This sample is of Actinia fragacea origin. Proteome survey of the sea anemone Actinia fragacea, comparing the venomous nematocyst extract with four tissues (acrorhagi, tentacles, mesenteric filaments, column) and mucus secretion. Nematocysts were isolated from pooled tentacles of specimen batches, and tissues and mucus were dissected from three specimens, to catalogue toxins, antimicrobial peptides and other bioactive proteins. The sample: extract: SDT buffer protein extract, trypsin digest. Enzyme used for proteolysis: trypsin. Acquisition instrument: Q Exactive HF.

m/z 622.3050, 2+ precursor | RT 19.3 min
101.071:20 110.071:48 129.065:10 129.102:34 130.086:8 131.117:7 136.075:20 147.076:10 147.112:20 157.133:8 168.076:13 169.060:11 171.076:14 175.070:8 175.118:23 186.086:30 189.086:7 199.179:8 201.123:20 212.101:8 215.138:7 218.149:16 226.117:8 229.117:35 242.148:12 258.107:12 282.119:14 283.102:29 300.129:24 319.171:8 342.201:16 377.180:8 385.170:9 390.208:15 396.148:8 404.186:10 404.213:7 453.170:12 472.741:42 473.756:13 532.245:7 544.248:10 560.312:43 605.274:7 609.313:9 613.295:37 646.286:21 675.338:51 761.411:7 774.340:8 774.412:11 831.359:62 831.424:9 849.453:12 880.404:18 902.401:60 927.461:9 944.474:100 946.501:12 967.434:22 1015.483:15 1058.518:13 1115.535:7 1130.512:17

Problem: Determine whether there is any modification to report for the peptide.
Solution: No reportable modification.

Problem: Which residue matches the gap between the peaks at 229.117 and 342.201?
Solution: Between the peaks lies a gap of 113.084, matching leucine or isoleucine (L/I), for which the residue mass is 113.084.

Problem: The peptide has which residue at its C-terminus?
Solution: R (arginine).

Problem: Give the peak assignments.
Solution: [(175.118, "y1"), (404.186, "y4"), (532.245, "y5"), (646.286, "y6"), (774.340, "y7"), (831.359, "y8"), (902.401, "y9"), (1015.483, "y10"), (1130.512, "y11"), (229.117, "b2"), (342.201, "b3"), (880.404, "b9-NH3"), (201.123, "a2"), (613.295, "precursor-H2O^2"), (242.148, "internal-IAG"), (300.129, "internal-GQN"), (101.071, "imm(Q)")]

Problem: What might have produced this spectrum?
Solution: IDIAGQNQGGDR - 0.99

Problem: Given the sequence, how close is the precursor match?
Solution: A theoretical m/z of 622.3049 puts the error at +0.1 ppm.

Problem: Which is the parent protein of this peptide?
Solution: Eukaryotic translation initiation factor 4B-like isoform X1 (LOC116299322, A0A6P8I5I8, Actinia tenebrosa), residues 171 to 182.

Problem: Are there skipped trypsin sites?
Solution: It has none.